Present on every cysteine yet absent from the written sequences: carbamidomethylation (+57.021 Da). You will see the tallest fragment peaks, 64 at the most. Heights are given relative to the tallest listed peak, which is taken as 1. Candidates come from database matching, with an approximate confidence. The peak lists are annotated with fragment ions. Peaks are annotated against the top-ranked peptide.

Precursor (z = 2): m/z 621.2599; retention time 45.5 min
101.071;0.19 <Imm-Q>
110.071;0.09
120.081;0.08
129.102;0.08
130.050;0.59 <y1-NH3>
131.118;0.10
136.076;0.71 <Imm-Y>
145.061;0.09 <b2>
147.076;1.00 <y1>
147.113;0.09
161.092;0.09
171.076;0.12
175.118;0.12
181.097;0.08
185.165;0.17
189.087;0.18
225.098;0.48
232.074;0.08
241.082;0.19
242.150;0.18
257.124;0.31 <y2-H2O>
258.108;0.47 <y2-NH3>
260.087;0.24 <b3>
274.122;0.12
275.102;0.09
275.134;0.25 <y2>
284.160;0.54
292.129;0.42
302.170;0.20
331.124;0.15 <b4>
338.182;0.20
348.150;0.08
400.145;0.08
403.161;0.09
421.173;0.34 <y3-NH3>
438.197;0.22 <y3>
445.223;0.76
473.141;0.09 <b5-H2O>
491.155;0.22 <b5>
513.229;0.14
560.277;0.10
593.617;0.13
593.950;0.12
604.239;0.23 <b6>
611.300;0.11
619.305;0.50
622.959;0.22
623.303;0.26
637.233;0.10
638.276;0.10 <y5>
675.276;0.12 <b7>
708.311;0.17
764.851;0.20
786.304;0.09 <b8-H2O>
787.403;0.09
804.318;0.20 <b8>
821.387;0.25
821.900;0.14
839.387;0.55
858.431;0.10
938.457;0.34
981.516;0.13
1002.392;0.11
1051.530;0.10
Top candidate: SGDACIAEYQQ (confident)
PTMs: only the fixed ones | Molecular formula: C50H76N14O21S | Error: +1.8 ppm | Share of listed intensity explained: 39% | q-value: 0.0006 | Protein match: Bifunctional ligase/repressor BirA (birA, P06709) | Organism: Escherichia coli | Neutral mass: 1240.505 Da | Termini: one end was not made by the enzyme

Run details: Organism: Rattus norvegicus. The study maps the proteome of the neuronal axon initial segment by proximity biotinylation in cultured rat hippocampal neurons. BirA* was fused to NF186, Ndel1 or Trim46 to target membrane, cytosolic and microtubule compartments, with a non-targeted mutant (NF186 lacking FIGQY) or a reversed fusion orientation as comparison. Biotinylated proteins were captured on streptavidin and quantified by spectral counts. The protein sample was treated with trypsin for digestion. Fragmentation type: HCD.